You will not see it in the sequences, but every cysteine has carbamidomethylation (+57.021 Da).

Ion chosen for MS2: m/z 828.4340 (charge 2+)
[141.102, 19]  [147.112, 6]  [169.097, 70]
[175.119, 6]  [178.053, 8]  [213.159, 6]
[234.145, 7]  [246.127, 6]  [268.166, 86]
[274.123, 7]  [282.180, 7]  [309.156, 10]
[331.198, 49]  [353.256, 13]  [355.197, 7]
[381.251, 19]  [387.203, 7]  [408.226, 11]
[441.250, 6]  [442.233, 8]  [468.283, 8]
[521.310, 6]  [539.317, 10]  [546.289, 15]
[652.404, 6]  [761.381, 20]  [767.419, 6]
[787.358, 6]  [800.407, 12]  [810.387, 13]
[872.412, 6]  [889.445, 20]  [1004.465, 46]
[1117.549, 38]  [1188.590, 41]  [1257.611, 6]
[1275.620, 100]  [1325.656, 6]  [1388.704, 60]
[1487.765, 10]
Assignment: PAVLSALDQSQSQPSK
Confidence in the match: 99%
Modifications: none; Formula: C70H118N20O26; Monoisotopic mass: 1654.8526 Da; Matched intensity: 87%; Backbone bonds with an ion: 12 of 15; Protein: Serine/arginine repetitive matrix protein 2 (Srrm2, Q8BTI8); Residues: 1237-1252; Taxon: Mus musculus; Precursor neutral mass: 1654.853 Da; Order not shown by the fragments: P1-A2, S10-Q11, S12-Q13
Fragment assignments: {"141.102": "a2", "147.112": "y1", "169.097": "b2", "213.159": "VL internal", "234.145": "y2", "268.166": "b3", "331.198": "y3", "353.256": "a4", "381.251": "b4", "441.250": "y4-H2O", "442.233": "y4-NH3", "468.283": "b5", "521.310": "b6-H2O", "539.317": "b6", "546.289": "y5", "652.404": "b7", "761.381": "y7", "872.412": "y8-NH3", "889.445": "y8", "1004.465": "y9", "1117.549": "y10", "1188.590": "y11", "1257.611": "y12-H2O", "1275.620": "y12", "1325.656": "b13", "1388.704": "y13", "1487.765": "y14"}

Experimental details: Sample organism: Mus musculus. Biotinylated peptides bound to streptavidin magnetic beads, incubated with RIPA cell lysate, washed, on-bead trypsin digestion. Conditions of this sample: strain: EGFP-SSC cell line; material: spermatogonial stem cell lysate; treatment: H3S10ph peptide bait; time: 48 h differentiation co-culture; extract: biotin-streptavidin peptide pull-down, on-bead digest. Enzyme used for proteolysis: trypsin. MS/MS acquired on Orbitrap Fusion Lumos. Note that fragments of known charge are reported as if singly charged.